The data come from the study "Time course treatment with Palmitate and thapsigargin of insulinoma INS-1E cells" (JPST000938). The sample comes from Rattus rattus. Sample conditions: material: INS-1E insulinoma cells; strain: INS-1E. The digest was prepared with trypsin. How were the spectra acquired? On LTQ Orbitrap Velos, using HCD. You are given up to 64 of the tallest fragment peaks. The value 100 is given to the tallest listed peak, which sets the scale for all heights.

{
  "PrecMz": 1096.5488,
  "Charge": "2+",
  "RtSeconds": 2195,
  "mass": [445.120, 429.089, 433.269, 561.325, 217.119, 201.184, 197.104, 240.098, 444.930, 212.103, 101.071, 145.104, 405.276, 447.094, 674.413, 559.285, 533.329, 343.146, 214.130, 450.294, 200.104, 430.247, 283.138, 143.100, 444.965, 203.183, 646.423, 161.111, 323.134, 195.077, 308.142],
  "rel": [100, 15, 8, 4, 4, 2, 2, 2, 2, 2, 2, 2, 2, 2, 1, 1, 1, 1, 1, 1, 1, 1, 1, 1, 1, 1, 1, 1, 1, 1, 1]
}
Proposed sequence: [iTRAQ8plex]-QQLIAQM[Oxidation]QQEDEGRPT
Assignment confidence: 0.90
Modifications: an iTRAQ 8-plex tag on the N-terminus and oxidation on M7; Precursor mass error: -0.7 ppm; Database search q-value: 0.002; Precursor neutral mass: 2191.083 Da; Order not fixed by the main ion series: I4-D11, G13-R14, P15-T16
Assigned peaks:
  101.071 Imm-Q
  217.119 y2
  405.276 a1
  430.247 y4
  433.269 b1
  533.329 a2
  559.285 y5
  561.325 b2
  646.423 a3
  674.413 b3